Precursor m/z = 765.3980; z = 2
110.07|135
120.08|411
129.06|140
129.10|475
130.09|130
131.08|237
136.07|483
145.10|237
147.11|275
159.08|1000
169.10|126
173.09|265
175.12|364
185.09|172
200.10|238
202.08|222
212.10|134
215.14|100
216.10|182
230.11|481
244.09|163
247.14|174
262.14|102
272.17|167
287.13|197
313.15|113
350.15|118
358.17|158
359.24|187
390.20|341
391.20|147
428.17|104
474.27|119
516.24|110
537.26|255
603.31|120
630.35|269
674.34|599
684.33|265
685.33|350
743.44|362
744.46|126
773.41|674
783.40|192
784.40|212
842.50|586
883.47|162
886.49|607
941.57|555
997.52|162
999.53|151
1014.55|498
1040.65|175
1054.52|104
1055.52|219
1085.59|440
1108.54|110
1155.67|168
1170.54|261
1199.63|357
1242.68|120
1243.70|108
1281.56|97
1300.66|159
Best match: SAATNAQLVAEDIAR
Match confidence: 0.99
Modifications: none; Molecular formula: C63H108N20O24; Calculated monoisotopic mass: 1528.7845 Da; Precursor error: -2.0 ppm; Matched intensity: 40%; Bond coverage: 12 of 14; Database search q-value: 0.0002; Measured neutral mass: 1528.781 Da; Stretches of unproven order: S1-A2, I13-A14
Marked peaks: b2 at 159.08, y7 at 773.41, y8 at 886.49, y6 at 674.34, y9 at 1014.55, b3 at 230.11, y10 at 1085.59, y1 at 175.12, y11 at 1199.63, a2 at 131.08, int(ATN) at 287.13, y3 at 359.24, y9-NH3 at 997.52, y12 at 1300.66, b3-H2O at 212.10, y5 at 603.31, y4 at 474.27, b4-H2O at 313.15, b6 at 516.24
Likely also present: TGAQDGDVVFFGADK [z=2] - y1 at 147.11, b4 at 358.17, y4 at 390.20, y5 at 537.26, y6 at 684.33, y7 at 783.40

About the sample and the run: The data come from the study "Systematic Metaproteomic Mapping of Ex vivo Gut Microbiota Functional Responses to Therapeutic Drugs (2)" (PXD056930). Sample details: organism: human gut metagenome; material: feces (ex vivo cultured gut microbiota). The peptides result from digestion with trypsin. Run on Orbitrap Exploris 480, fragmented with HCD.